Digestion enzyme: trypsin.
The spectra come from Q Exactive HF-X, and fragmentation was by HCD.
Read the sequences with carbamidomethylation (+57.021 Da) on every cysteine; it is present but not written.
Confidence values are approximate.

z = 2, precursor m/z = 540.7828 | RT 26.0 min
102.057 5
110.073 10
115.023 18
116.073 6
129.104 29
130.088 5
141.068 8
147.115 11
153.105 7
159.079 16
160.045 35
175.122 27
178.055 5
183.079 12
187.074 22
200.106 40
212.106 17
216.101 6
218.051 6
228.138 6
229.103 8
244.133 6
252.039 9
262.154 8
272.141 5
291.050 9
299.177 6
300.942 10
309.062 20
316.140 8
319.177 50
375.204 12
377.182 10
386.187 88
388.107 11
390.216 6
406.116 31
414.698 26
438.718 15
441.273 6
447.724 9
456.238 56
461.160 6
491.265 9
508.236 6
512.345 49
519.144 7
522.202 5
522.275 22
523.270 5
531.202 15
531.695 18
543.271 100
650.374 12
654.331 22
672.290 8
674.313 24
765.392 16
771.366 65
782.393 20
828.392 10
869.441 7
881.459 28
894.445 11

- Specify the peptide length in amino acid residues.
  It contains 10 residues.

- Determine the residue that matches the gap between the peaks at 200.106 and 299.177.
  The gap equals 99.071 and corresponds to valine (V), which has a residue mass of 99.068.

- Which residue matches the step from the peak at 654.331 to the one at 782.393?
  Gap 128.062: glutamine (Q), residue mass 128.059.

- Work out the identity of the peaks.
  - 175.122: y1
- 183.079: b2-NH3
- 200.106: b2
- 299.177: b3
- 390.216: y4
- 491.265: y5
- 654.331: y6
- 782.393: y7
- 881.459: y8

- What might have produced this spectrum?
  AQVQYTGTGR
Estimated confidence: 99%
Alternatives: none in contention